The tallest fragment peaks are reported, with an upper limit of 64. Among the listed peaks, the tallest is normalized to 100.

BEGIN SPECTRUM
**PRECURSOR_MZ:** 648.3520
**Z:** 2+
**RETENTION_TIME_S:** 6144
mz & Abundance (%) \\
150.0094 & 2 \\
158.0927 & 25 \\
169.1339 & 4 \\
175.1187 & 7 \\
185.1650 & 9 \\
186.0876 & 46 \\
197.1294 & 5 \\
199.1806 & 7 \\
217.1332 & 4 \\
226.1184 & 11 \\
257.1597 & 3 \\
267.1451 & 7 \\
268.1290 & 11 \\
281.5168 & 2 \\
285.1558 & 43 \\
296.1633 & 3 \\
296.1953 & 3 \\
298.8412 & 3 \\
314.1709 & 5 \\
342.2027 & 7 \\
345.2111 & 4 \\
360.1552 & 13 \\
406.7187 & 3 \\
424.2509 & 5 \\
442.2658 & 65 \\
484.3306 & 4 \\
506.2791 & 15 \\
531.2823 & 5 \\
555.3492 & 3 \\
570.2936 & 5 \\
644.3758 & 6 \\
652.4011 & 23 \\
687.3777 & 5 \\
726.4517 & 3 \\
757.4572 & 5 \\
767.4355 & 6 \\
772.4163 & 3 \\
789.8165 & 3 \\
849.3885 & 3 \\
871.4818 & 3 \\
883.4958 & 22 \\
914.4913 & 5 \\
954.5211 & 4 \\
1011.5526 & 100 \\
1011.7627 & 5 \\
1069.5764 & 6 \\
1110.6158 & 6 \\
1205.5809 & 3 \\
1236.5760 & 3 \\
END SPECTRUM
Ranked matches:
* NAVPFDPLPPTK - almost certain
Modifications: none
Chemical formula: C61H94N14O17
Precursor error: -2.1 ppm
Cleavages seen: 8 of 11
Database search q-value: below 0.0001
From protein: Serine hydroxymethyltransferase (glyA, O66776)
Residues: 341-352
Protein's organism: Aquifex aeolicus
Order taken from the database: N1-A2, P10-K12
Assigned peaks: {"158.0927": "a2", "169.1339": "int VP-CO", "186.0876": "b2", "197.1294": "int VP", "257.1597": "a3", "267.1451": "b3-H2O", "268.1290": "b3-NH3", "285.1558": "b3", "345.2111": "y3", "360.1552": "int PFD", "424.2509": "y4-H2O", "442.2658": "y4", "506.2791": "y9^2+", "555.3492": "y5", "570.2936": "int PFDPL", "652.4011": "y6", "767.4355": "y7", "914.4913": "y8", "1011.5526": "y9", "1110.6158": "y10"}

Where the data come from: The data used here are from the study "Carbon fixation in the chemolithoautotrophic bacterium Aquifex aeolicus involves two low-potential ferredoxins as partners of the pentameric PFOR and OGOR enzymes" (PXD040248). The sample was sourced from Aquifex aeolicus. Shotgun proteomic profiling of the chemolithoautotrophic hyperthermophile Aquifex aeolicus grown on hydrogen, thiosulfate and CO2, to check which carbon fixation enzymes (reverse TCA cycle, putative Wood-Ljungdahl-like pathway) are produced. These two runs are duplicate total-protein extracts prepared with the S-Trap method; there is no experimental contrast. Sample conditions: strain: VF5; material: cells; medium: SME mineral medium with H2/CO2 and thiosulfate; time: late exponential phase; extract: soluble fraction. Digestion protease: trypsin. The instrument in this experiment was Q Exactive; ions were fragmented by HCD.